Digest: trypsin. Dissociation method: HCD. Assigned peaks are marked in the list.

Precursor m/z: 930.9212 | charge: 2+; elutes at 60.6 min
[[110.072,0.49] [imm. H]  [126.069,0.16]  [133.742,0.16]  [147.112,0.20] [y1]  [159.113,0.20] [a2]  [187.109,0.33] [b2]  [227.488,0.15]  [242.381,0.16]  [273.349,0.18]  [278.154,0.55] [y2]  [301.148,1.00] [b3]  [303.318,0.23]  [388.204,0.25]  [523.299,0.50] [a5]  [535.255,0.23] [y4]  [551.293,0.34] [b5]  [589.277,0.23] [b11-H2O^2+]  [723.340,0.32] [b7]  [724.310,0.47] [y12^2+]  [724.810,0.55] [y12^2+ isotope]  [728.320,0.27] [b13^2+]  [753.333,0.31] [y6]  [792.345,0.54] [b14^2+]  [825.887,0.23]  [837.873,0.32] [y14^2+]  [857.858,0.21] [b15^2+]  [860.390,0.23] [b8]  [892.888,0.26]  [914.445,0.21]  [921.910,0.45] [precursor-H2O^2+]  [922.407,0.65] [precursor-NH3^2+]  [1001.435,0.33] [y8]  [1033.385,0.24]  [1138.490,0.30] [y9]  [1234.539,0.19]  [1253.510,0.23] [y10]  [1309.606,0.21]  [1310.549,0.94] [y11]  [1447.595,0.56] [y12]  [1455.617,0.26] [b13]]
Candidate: SVNLHGDHTFSMEQMK [high, 99%]
PTMs: none | Molecular formula: C78H121N23O26S2 | Monoisotopic mass: 1859.8295 Da | Precursor mass error: -0.9 ppm | Matched intensity: 81% | Bonds covered: 12 of 15 | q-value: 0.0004 | Observed mass: 1859.828 Da | Termini: one end was not made by the enzyme | Order not fixed by the main ion series: S1-V2, T9-F10, S11-M12